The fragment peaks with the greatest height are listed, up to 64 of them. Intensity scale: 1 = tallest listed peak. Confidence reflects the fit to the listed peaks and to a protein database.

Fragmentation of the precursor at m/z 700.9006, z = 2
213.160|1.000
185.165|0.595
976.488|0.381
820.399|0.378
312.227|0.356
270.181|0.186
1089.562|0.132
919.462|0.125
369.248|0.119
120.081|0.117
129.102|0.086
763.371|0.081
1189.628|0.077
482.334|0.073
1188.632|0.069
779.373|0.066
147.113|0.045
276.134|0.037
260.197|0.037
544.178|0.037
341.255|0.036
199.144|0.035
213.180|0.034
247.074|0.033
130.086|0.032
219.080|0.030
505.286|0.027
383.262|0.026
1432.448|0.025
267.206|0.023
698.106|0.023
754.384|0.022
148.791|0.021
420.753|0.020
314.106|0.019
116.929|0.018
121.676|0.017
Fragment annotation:
b2: 213.160
a2: 185.165
y11: 976.488
y9: 820.399
b3: 312.227
internal-VIG: 270.181
y12: 1089.562
y10: 919.462
internal-VVIG: 369.248
y1-H2O: 129.102
y8: 763.371
y13 M+1: 1189.628
b5: 482.334
y13: 1188.632
y1: 147.113
y2: 260.197
internal-VV: 199.144
y1-NH3: 130.086
y4: 505.286
Top candidate: IVVIGVGGGGSNMIK, probability 0.99
Formula: C61H109N17O18S; Monoisotopic mass: 1399.7857 Da; Backbone bonds with an ion: 9 of 14; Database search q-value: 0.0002; Protein match: Cell division protein FtsZ (ftsZ, P56097)

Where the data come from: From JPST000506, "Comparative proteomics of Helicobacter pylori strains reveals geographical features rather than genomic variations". The peptides come from proteins digested with trypsin.